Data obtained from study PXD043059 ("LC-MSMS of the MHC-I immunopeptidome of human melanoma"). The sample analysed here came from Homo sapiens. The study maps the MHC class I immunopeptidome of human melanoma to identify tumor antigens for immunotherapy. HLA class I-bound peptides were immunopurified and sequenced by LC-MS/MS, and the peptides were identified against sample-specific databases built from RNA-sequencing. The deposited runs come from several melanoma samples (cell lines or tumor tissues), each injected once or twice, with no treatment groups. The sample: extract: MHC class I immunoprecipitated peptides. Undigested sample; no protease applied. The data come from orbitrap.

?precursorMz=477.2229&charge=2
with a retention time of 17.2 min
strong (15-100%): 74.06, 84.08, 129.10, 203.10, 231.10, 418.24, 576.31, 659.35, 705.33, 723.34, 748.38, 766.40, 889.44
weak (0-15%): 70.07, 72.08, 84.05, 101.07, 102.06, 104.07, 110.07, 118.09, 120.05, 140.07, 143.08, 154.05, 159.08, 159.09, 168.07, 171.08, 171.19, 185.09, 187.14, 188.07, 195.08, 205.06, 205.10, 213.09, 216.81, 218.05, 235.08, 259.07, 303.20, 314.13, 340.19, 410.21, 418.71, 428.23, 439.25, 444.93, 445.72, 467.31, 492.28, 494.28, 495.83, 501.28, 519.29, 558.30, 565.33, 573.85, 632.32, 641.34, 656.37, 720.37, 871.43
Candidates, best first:
- TEM(+15.99)GTGSRV, 99%
Molecular formula: C36H64N12O16S; Bond coverage: 5 of 8; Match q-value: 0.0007; Protein: Protein capicua homolog (CIC, Q96RK0); Residues: 1618-1626; Taxon: Homo sapiens; Measured neutral mass: 952.431 Da; Residues whose order the peaks leave open: T1-E2, G6-R8
Annotation: 72.08 = immonium V; 74.06 = a1; 84.05 = immonium E-H2O; 102.06 = immonium E; 118.09 = y1; 159.08 = internal GT; 203.10 = a2; 205.06 = internal M(+15.99)G; 213.09 = b2-H2O; 231.10 = b2; 314.13 = b3-CH4SO; 418.24 = y4; 501.28 = y5-H2O; 519.29 = y5; 558.30 = y6-H2O; 576.31 = y6; 659.35 = y7-CH4SO; 705.33 = y7-H2O; 723.34 = y7